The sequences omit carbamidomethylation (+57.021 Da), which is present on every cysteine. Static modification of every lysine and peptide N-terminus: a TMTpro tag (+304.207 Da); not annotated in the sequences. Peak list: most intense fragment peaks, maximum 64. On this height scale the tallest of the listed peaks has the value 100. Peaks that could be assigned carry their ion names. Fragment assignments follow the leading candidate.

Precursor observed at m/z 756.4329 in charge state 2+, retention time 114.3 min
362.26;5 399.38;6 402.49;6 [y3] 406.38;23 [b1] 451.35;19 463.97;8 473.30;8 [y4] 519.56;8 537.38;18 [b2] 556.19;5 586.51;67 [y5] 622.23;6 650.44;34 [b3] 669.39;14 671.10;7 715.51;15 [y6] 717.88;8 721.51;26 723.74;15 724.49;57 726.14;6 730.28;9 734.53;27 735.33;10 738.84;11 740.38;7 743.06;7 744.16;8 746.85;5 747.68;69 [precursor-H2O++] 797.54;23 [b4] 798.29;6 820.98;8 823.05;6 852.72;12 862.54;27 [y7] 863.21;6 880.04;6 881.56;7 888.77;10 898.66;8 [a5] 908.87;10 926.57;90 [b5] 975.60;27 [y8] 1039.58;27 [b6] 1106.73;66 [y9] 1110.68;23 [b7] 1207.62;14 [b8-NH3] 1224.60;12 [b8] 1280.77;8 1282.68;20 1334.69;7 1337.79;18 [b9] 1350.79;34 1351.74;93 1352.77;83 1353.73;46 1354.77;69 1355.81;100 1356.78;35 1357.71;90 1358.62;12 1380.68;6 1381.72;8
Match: TMLFEIANLR (confident, 99%)
Share of listed intensity explained: 38%; Cleavages seen: 9 of 9; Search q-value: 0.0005; Observed mass: 1510.851 Da; Specificity: one end was not made by the enzyme

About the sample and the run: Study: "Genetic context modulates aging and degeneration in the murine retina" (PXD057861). Source organism: Mus musculus. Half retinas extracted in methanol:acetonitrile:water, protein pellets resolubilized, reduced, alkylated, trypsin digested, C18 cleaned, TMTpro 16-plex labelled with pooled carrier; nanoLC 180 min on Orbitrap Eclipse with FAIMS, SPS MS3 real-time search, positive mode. Experimental condition: material: retina; mixed conditions: nine mouse strains at 4, 12 and 18 months, both sexes, plus pooled carrier channel. Peptides were generated by digestion with trypsin. Acquisition: CID on Orbitrap Eclipse. MS2 resolution: low (0.5 m/z tolerance).